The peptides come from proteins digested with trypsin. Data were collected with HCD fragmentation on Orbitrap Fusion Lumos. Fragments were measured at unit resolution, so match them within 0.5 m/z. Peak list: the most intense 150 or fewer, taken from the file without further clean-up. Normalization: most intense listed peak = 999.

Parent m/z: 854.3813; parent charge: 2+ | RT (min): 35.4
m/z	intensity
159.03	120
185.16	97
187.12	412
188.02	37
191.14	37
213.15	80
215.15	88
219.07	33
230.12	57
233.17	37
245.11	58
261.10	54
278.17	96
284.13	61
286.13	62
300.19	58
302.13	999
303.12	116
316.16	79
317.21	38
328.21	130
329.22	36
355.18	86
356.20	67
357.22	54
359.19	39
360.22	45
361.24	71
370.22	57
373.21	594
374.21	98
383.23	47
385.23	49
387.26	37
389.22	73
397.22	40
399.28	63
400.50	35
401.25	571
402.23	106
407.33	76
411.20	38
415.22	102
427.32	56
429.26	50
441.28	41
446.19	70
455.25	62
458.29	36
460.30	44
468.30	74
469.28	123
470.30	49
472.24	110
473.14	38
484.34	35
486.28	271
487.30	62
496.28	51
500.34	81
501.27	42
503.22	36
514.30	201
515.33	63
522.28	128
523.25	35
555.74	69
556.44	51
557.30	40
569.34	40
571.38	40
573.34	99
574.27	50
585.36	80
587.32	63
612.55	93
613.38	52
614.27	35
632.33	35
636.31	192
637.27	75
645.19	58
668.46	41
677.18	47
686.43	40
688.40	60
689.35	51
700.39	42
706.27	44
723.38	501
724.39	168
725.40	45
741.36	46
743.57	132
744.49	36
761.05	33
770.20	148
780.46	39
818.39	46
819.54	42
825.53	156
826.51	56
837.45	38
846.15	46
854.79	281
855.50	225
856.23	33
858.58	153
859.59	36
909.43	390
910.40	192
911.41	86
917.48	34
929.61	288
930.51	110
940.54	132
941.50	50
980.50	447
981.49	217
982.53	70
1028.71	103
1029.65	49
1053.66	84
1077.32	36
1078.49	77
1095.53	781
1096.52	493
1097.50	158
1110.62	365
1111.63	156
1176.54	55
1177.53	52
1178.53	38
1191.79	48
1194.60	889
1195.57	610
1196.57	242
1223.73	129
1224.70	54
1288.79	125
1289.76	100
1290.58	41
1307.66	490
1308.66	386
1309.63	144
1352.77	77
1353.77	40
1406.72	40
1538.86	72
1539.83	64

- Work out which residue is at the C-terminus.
  K = lysine.

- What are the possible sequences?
  GEDVIVDAWSNDEMK (prob. 99%)

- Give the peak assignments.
  - b2, 187.12
- y2, 278.17
- b3-H2O, 284.13
- b3, 302.13
- a4, 373.21
- b4-H2O, 383.23
- y3-H2O, 389.22
- b4, 401.25
- b4 isotope, 402.23
- y3, 407.33
- a5, 486.28
- b5-H2O, 496.28
- b5, 514.30
- b5 isotope, 515.33
- y4, 522.28
- y4 isotope, 523.25
- a6, 585.36
- b6, 613.38
- y5, 636.31
- y5 isotope, 637.27
- a7, 700.39
- y6, 723.38
- y6 isotope, 724.39
- y7, 909.43
- y7 isotope, 910.40
- y8, 980.50
- y8 isotope, 981.49
- y9-NH3, 1078.49
- y9, 1095.53
- y9 isotope, 1096.52
- y10-H2O, 1176.54
- y10, 1194.60
- y10 isotope, 1195.57
- y11, 1307.66
- y11 isotope, 1308.66
- y12, 1406.72

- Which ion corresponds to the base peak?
  m/z 302.13 is b3: the first 3 residues (GED), charge 1+.

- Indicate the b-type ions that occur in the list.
  b2, b3, b4, b5 and b6.

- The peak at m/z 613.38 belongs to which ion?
  The peak at m/z 613.38 comes from b6, that is, the first 6 residues (GEDVIV), charge 1+.

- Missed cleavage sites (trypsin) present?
  Missed cleavages: none.